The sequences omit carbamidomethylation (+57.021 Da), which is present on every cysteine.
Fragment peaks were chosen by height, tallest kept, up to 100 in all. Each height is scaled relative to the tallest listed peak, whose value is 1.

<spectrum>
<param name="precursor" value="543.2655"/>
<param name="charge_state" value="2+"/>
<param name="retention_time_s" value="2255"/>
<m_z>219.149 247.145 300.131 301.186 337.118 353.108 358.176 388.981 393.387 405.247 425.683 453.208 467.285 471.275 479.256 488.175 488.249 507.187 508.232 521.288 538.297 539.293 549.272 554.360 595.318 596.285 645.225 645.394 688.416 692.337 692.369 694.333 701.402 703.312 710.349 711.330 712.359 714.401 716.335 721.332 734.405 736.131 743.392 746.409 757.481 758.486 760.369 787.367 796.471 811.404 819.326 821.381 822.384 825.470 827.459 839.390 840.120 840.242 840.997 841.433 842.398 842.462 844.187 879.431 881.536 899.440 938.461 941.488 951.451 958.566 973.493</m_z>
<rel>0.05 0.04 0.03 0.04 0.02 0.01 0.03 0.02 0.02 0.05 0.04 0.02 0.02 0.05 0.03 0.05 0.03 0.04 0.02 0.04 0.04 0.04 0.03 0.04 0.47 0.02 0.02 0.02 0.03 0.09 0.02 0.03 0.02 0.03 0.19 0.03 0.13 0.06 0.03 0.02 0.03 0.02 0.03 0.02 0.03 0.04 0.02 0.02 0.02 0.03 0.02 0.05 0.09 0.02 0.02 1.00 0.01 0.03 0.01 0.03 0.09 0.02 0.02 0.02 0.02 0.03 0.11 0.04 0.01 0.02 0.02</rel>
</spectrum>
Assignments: 538.30 (y4) | 595.32 (y5 +G) | 710.35 (y6 +D) | 839.39 (y7 +E) | 938.46 (y8 +V) | 247.15 (b2 +FV) | 692.34 (y6-H2O) | 821.38 (y7-H2O) | 358.18 (b3-H2O) | 219.15 (a2)
Assignment: FVEDGSYLR [0.99]
Modifications: none
Intensity explained: 52%
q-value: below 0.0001
Neutral mass: 1084.516 Da

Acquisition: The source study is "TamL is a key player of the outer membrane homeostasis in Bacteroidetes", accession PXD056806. This one is from Flavobacterium johnsoniae. Enzymatic digestion was performed using trypsin. Instrument | timsTOF Pro.